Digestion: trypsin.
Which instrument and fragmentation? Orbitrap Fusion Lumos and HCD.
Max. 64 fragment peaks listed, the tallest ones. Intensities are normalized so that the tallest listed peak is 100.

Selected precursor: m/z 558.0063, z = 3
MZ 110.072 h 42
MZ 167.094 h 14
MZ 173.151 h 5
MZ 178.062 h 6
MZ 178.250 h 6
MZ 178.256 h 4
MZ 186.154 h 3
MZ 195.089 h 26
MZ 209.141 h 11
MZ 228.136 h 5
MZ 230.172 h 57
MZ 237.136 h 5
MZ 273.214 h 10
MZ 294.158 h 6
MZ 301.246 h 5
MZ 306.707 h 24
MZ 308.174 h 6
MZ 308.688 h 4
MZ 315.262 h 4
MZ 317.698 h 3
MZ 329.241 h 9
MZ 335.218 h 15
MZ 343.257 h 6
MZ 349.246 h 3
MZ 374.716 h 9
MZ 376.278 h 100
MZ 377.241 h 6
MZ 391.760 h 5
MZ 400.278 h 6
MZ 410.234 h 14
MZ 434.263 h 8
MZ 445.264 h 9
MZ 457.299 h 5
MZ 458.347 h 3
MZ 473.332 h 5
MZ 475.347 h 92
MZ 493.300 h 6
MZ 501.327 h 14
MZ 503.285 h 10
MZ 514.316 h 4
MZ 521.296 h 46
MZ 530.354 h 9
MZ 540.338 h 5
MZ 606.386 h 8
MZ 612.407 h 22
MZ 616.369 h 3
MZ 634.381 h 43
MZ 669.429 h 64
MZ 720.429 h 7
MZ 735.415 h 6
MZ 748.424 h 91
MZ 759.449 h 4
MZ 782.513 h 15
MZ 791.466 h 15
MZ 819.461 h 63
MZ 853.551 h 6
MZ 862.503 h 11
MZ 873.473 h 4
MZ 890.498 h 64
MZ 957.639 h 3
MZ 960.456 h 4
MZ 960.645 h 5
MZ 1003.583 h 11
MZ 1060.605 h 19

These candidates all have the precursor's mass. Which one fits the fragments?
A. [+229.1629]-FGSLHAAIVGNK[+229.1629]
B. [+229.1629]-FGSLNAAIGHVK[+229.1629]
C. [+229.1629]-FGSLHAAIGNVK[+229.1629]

It is B, [+229.1629]-FGSLNAAIGHVK[+229.1629]. The matched b and y ions number 5 for A, 18 for B and 6 for C.

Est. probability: 99%
Labelled peaks:
| m/z | ion |
|---|---|
| 376.278 | y1 |
| 475.347 | y2 |
| 748.424 | b5 |
| 890.498 | b7 |
| 669.429 | y4 |
| 819.461 | b6 |
| 230.172 | cleaved tag |
| 521.296 | b3 |
| 634.381 | b4 |
| 110.072 | immonium H |
| 195.089 | GH internal |
| 306.707 | y3 2+ |
| 612.407 | y3 |
| 1060.605 | b9 |
| 782.513 | y5 |
| 791.466 | a6 |
| 335.218 | y4 2+ |
| 167.094 | GH-CO internal |
| 862.503 | a7 |
| 209.141 | HV-CO internal |
| 1003.583 | b8 |
| 503.285 | b3-H2O |
| 434.263 | b2 |
| 606.386 | a4 |
| 720.429 | a5 |
| 853.551 | y6 |
| 377.241 | b1 |
| 493.300 | a3 |
| 294.158 | GHV internal |
| 308.174 | IGH internal |
| 237.136 | HV internal |
| 391.760 | y5 2+ |
| 228.136 | LN internal |
| 873.473 | b7-NH3 |
| 349.246 | a1 |
| 616.369 | b4-H2O |